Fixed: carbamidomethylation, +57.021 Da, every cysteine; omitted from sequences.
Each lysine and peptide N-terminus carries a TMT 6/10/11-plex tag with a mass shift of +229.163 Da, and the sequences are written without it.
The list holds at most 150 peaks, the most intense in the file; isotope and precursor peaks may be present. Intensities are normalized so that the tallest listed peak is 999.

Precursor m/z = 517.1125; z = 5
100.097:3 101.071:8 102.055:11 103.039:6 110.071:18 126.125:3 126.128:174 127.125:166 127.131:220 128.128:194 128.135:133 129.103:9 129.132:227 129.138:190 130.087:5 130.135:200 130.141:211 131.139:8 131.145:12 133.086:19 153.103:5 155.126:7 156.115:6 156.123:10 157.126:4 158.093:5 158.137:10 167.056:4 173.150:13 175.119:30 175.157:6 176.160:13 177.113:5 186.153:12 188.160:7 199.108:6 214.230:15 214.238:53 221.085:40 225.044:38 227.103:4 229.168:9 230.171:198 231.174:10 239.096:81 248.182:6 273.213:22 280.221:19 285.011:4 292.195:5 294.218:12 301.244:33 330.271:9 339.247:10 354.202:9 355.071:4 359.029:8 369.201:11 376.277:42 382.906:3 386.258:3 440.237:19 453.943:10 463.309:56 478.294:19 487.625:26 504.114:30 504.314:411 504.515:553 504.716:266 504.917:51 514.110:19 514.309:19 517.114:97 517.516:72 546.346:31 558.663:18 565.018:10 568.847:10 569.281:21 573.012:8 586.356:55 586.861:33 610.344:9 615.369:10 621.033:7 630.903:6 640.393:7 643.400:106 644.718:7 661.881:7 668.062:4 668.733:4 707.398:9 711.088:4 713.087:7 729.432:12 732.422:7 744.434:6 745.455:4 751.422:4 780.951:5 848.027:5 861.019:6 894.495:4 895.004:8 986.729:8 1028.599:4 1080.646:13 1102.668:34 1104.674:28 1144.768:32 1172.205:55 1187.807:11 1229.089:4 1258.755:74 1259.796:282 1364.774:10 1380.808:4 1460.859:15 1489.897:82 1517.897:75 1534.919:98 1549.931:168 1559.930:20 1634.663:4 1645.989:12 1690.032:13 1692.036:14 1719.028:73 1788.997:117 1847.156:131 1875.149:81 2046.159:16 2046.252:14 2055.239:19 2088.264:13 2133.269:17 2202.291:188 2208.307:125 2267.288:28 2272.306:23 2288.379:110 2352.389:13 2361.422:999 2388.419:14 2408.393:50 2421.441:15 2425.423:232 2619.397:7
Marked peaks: 102.055 immonium E; 126.125 reporter ion; 126.128 reporter ion; 127.125 reporter ion; 127.131 reporter ion; 128.128 reporter ion; 128.135 reporter ion; 129.132 reporter ion; 129.138 reporter ion; 130.135 reporter ion; 130.141 reporter ion; 131.139 reporter ion; 131.145 reporter ion; 230.171 intact tag; 231.174 intact tag iso1; 294.218 b1^2; 339.247 b3^3; 354.202 y4^2; 376.277 y1; 463.309 y2; 504.314 p-CH4SO^5; 504.515 p-CH4SO^5 iso1; 504.716 p-CH4SO^5 iso2; 504.917 p-CH4SO^5 iso3; 517.114 p^5; 546.346 y3-CH4SO; 610.344 y3; 643.400 y4-CH4SO; 661.881 y8^2; 707.398 y4; 1144.768 b4; 1258.755 y8-CH4SO; 1259.796 b5; 1489.897 a8; 1517.897 b8; 1847.156 a9; 1875.149 b9; 2055.239 b11-CH4SO
Possible peptides:
1. KAKEDSGNKPM(ox)SK	good, 90%
Mods: oxidation on M11
Formula: C98[13C]20H202N23[15N]5O32S
Share of listed intensity explained: 55%
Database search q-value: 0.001
From protein: Survival of motor neuron-related-splicing factor 30 (SMNDC1, O75940)
Protein positions: 130-142
Protein's organism: Homo sapiens
Precursor neutral mass: 2580.526 Da

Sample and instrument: Organism: Homo sapiens. Conditions of this sample: strain: iPSC line with NKX2-1 GFP and SFTPC tdTomato reporters; material: iPSC-derived alveolar epithelial type 2 cells; genotype: doxycycline-inducible KRAS G12D in AAVS1; extract: whole proteome; tmt mix: doxycycline vs vehicle. Protease used: trypsin. The measurements were made on Q Exactive HF-X. Multiply charged fragments may be listed at their singly charged m/z, since the data were charge-deconvoluted.